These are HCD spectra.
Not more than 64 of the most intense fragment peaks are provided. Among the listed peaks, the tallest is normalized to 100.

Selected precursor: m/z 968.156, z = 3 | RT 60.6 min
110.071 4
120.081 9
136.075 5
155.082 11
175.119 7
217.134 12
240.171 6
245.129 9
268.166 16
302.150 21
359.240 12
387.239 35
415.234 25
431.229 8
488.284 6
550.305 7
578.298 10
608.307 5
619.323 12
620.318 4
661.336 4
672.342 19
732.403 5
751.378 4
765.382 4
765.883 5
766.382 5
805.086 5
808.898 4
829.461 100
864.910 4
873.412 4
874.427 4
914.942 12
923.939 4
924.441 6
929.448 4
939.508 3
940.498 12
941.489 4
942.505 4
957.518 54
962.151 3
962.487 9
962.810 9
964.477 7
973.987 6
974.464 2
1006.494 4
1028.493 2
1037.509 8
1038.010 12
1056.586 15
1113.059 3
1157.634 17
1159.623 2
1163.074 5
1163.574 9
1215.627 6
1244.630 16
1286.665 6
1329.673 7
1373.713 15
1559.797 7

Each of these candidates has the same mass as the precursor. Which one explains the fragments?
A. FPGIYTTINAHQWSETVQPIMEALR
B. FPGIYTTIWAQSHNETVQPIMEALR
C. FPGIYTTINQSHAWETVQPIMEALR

A = FPGIYTTINAHQWSETVQPIMEALR. Per candidate, the matched b and y ions number 26 for A, 21 for B and 21 for C.

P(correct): 99%
Explained peaks:
175.119 y1
359.240 y3
488.284 y4
619.323 y5
732.403 y6
829.461 y7
957.518 y8
1056.586 y9
1157.634 y10
1286.665 y11
1373.713 y12
1559.797 y13
1244.630 y21²⁺
1329.673 y23²⁺
245.129 b2
302.150 b3
415.234 b4
578.298 b5
1215.627 b11
608.307 b11²⁺
672.342 b12²⁺
765.382 b13²⁺
808.898 b14²⁺
873.412 b15²⁺
923.939 b16²⁺
1037.509 b18²⁺
939.508 y8-H2O
940.498 y8-NH3
661.336 b6-H2O
864.910 b15-NH3²⁺
914.942 b16-H2O²⁺
964.477 b17-H2O²⁺
1028.493 b18-H2O²⁺
217.134 a2
387.239 a4
550.305 a5
962.151 parent-H2O³⁺
962.487 parent-NH3³⁺
155.082 internal PG
268.166 internal PGI
431.229 internal PGIY
110.071 imm(H)
120.081 imm(F)
136.075 imm(Y)
765.883 b13²⁺ isotope
766.382 b13²⁺ 2nd isotope
924.441 b16²⁺ isotope
1038.010 b18²⁺ isotope